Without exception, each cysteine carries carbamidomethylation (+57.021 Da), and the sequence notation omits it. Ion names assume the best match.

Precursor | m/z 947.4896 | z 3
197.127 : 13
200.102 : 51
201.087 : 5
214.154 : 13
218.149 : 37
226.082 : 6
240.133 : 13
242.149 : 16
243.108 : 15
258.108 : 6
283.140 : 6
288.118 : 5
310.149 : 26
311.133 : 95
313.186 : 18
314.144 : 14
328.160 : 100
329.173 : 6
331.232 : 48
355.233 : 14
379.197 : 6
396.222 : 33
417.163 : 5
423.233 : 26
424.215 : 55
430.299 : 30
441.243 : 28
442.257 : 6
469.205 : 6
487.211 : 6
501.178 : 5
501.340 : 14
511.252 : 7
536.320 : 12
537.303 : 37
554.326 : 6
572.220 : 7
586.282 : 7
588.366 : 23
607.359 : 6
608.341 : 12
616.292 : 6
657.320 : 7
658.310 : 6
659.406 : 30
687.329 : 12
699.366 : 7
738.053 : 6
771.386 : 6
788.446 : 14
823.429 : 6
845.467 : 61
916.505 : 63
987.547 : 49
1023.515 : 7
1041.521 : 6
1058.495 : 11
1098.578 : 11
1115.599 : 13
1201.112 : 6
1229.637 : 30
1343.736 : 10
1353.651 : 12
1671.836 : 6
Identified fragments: 200.102: b2; 201.087: internal EA; 214.154: internal QI-CO; 218.149: y2; 242.149: internal QI; 243.108: internal NQ; 258.108: internal AGE; 288.118: internal ASE; 310.149: b3-H2O; 311.133: b3-NH3; 313.186: internal AQI; 314.144: internal NQA; 328.160: b3; 331.232: y3; 355.233: internal QIL; 423.233: y9^2; 424.215: b4-NH3; 430.299: y4; 441.243: b4; 501.340: y5; 536.320: b5-H2O; 537.303: b5-NH3; 554.326: b5; 588.366: y6; 607.359: b6-H2O; 608.341: b6-NH3; 659.406: y7; 788.446: y8; 823.429: b8-H2O; 845.467: y9; 916.505: y10; 987.547: y11; 1041.521: b10; 1098.578: y12-NH3; 1115.599: y12; 1229.637: y13; 1671.836: y17
Top hit: QAQILASEAEKAEQ(+0.98)INQAAGEASAVLAK
Probability: 95%
Mods: deamidation on Q14; Monoisotopic mass: 2839.4563 Da; Bonds covered: 18 of 27; Protein match: Stomatin-like protein 2, mitochondrial (STOML2, Q9UJZ1); Position in protein: 223-250; Species: Homo sapiens; Neutral mass: 2839.447 Da

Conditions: Sample species: Homo sapiens. Experimental condition: strain: HEK293; material: NOX4 co-immunoprecipitate from cell lysate; treatment: bait: anti-NOX4 antibody; mixed: NOX4 overexpressing versus control HEK293 cells; fraction: gel slice 05. Digest: trypsin. Precursor fragmentation: HCD.